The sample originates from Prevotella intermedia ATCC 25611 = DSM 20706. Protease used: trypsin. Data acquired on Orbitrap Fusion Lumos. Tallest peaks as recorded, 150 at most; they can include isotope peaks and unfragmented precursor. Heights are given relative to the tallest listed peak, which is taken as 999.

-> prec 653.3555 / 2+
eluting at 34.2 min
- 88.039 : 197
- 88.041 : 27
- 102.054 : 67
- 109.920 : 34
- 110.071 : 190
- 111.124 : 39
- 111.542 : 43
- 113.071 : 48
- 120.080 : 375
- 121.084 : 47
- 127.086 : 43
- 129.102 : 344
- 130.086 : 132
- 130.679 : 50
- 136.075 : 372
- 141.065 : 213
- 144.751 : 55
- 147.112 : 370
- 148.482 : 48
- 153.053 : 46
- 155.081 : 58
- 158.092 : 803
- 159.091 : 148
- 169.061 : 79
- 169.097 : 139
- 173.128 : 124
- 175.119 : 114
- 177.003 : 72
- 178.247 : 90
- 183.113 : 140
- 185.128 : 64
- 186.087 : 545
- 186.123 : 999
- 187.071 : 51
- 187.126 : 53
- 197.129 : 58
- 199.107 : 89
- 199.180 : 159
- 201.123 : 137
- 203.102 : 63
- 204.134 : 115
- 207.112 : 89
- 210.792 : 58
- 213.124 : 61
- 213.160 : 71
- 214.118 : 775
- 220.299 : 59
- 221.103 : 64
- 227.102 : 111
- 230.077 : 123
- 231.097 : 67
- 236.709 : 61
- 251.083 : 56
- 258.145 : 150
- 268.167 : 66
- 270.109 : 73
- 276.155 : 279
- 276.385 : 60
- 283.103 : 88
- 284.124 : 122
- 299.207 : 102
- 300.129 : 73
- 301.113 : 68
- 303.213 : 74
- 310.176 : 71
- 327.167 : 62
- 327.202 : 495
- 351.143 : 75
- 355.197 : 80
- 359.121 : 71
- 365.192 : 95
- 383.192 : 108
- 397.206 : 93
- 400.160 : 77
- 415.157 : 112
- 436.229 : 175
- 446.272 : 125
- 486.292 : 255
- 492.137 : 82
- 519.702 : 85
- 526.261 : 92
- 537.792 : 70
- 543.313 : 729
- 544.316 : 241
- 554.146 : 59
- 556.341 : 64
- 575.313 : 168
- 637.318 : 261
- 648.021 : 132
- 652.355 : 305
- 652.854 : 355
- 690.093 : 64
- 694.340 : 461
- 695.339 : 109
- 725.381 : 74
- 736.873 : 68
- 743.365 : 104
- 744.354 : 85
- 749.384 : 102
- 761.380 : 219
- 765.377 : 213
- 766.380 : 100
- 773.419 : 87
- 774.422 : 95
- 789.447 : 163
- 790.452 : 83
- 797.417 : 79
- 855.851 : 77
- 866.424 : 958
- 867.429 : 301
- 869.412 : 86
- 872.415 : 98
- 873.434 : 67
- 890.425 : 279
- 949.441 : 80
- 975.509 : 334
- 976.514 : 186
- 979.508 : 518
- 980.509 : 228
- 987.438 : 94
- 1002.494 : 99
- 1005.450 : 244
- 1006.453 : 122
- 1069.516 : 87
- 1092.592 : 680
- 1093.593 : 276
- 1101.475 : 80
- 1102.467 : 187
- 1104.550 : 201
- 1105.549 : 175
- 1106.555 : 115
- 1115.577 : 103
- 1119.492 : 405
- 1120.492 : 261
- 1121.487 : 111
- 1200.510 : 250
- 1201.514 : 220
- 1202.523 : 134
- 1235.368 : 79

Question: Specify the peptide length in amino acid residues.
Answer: 12 residues in total.

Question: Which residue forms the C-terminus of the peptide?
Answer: Lysine [K].

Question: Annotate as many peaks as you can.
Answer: 102.054 [imm. E], 129.102 [y1-H2O], 130.086 [y1-NH3], 136.075 [imm. Y], 147.112 [y1], 186.123 [a2], 187.126 [a2 isotope], 214.118 [b2], 258.145 [y2-H2O], 276.155 [y2], 299.207 [a3], 310.176 [b3-NH3], 327.167 [int. TAGP], 327.202 [b3], 383.192 [y7++], 537.792 [y10-H2O++], 637.318 [y5], 694.340 [y6], 695.339 [y6 isotope], 765.377 [y7], 766.380 [y7 isotope], 866.424 [y8], 867.429 [y8 isotope], 979.508 [y9], 980.509 [y9 isotope], 1092.592 [y10], 1093.593 [y10 isotope]

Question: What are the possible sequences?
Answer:
* NVLITAGPTYEK: 0.99

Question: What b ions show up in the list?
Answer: b2 and b3.

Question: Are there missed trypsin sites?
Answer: No missed cleavages.

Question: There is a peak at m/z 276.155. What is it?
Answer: m/z 276.155 corresponds to y2, i.e. the last 2 residues (EK), charge 1+.